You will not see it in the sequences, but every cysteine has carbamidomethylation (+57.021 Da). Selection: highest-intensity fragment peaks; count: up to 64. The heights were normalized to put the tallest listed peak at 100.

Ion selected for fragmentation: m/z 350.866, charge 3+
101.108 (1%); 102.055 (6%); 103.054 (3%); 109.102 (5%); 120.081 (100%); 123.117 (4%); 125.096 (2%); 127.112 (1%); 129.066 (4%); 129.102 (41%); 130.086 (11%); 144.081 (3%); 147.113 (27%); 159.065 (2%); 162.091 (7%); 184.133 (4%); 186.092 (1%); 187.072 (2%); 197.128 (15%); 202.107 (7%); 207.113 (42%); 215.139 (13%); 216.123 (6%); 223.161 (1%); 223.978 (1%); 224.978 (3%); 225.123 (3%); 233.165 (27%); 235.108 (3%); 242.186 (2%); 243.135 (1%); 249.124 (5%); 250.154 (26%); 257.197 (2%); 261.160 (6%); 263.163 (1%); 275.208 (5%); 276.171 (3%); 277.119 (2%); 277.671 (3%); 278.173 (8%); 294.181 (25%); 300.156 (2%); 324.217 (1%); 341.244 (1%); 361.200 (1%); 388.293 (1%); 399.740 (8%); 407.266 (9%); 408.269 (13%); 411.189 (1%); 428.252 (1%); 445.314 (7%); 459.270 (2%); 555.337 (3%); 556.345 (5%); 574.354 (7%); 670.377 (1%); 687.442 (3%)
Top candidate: SFEIEGLKK
How sure: 99%
Theoretical neutral mass: 1049.5757 Da | Share of listed intensity explained: 60% | Order not fixed by the main ion series: S1-F2
Fragment matches:
101.108: imm K
102.055: imm E
120.081: imm F
129.102: y1-H2O+
130.086: y1-NH3+
147.113: y1+
187.072: internal-EG
207.113: a2+
215.139: internal-EI-CO
223.161: y4++
225.123: internal-EI-H2O
235.108: b2+
242.186: internal-LK
243.135: internal-EI
249.124: internal-FE-CO
257.197: y2-H2O+
275.208: y2+
277.119: internal-FE
300.156: internal-IEG
388.293: y3+
399.740: y7-H2O++
428.252: internal-EGLK
445.314: y4+
556.345: y5-H2O+
574.354: y5+
687.442: y6+

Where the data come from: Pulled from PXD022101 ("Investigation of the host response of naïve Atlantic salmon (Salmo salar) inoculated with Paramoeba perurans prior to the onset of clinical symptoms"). The sample derives from Salmo salar. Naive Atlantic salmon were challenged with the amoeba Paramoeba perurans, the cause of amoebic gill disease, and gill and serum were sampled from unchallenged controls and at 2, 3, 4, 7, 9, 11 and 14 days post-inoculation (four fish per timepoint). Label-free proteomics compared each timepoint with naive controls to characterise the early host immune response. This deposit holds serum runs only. Conditions of this sample: material: blood serum. The peptides come from proteins digested with trypsin. Fragmentation was carried out by HCD, with Q Exactive as the instrument.